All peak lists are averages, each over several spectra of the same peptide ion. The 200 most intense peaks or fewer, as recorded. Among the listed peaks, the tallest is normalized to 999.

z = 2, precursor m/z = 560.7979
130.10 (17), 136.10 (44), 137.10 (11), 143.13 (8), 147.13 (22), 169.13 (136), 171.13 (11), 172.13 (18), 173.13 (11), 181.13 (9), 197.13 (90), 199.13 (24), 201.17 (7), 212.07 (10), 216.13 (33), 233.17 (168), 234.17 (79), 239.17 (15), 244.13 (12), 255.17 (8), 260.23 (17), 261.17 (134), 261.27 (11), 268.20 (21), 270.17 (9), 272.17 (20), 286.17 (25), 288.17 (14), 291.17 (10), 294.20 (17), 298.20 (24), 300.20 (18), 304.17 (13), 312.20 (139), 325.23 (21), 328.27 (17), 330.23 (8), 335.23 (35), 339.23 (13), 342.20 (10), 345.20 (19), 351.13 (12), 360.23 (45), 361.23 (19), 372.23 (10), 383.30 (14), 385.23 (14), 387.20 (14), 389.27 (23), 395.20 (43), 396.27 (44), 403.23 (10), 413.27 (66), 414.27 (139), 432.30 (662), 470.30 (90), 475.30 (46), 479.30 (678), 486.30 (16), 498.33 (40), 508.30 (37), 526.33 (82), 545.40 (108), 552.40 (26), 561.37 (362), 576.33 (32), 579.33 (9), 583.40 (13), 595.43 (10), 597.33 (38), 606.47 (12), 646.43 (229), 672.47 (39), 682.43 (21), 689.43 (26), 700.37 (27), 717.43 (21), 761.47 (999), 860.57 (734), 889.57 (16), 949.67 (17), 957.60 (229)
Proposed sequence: YPVDTLPTSK 0.99
Modified residues: none
Share of listed intensity explained: 70%
Bonds covered: 9 of 9
Order not fixed by the main ion series: none
Peak identities: 147.13: y1 | 216.13: y2-H2O | 233.17: a2 | 234.17: y2 | 261.17: b2 | 335.23: y3 | 360.23: b3 | 414.27: y4-H2O | 432.30: y4 | 470.30: y9-H2O++ | 475.30: b4 | 479.30: y9++ | 545.40: y5 | 576.33: b5 | 646.43: y6 | 689.43: b6 | 761.47: y7 | 860.57: y8 | 957.60: y9

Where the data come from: Sample organism: Rattus norvegicus. Fragmentation | CID. MS2 resolution: low (0.5 m/z tolerance).